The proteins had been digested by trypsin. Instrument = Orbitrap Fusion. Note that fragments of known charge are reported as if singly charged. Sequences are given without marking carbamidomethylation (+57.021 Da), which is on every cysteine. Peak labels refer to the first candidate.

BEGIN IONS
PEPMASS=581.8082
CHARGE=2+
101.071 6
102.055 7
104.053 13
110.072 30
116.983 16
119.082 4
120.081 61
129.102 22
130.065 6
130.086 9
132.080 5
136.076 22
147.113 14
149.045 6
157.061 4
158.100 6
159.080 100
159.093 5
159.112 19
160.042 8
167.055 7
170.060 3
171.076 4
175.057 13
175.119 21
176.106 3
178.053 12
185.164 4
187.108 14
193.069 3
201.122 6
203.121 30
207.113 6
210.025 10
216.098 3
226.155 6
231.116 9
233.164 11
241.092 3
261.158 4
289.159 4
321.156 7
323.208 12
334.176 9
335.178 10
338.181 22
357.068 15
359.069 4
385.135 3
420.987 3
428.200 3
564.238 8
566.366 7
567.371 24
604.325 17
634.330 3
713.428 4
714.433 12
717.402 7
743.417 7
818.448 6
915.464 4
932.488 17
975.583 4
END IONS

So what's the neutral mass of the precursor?
Subtract 1.00728 from the m/z and multiply the result by 2: 1161.602 Da.

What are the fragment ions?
{"175.119": "y1", "289.159": "y2", "604.325": "y5", "717.402": "y6", "818.448": "y7", "932.488": "y8", "231.116": "b2", "915.464": "y8-NH3", "428.200": "b4-H2O", "203.121": "a2", "104.053": "M immonium"}

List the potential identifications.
{"MVNTLAMINR": 0.99}

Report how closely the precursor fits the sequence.
The m/z should be 581.8072 in theory, so the error is +1.7 ppm.

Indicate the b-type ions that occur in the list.
b2.

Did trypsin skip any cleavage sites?
None.

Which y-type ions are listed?
y1, y2, y5, y6, y7 and y8.